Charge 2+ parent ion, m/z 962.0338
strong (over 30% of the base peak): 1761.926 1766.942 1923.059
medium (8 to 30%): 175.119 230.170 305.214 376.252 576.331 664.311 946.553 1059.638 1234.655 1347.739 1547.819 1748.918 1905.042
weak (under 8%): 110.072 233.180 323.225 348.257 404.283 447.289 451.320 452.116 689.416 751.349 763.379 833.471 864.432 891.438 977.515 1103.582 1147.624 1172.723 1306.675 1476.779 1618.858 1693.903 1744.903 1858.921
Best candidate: (tmtpro)-AAELSGLLLYNGQNR
Confidence in the match: 0.99
Calculated mass: 1922.0546 Da
Backbone bonds with an ion: 10 of 14
Protein: Agrin (AGRN, A0A9F2QBI9)
Measured neutral mass: 1922.053 Da
Stretches of unproven order: Y10-N14
Matched peaks: 175.119 = y1; 751.349 = y6; 864.432 = y7; 977.515 = y8; 1147.624 = y10; 1234.655 = y11; 1347.739 = y12; 1476.779 = y13; 1547.819 = y14; 376.252 = b1; 447.289 = b2; 576.331 = b3; 689.416 = b4; 833.471 = b6; 946.553 = b7; 1059.638 = b8; 1172.723 = b9; 348.257 = a1; 1923.059 = precursor; 305.214 = intact tag

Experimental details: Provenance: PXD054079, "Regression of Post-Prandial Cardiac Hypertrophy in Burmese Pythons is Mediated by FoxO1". The sample was taken from Python bivittatus. Recorded for this sample: material: heart ventricle tissue; mixed: pooled feeding timepoints (TMT multiplex). The sample was digested using trypsin. MS/MS acquired on Q Exactive HF-X. Multiply charged fragments may be listed at their singly charged m/z, since the data were charge-deconvoluted.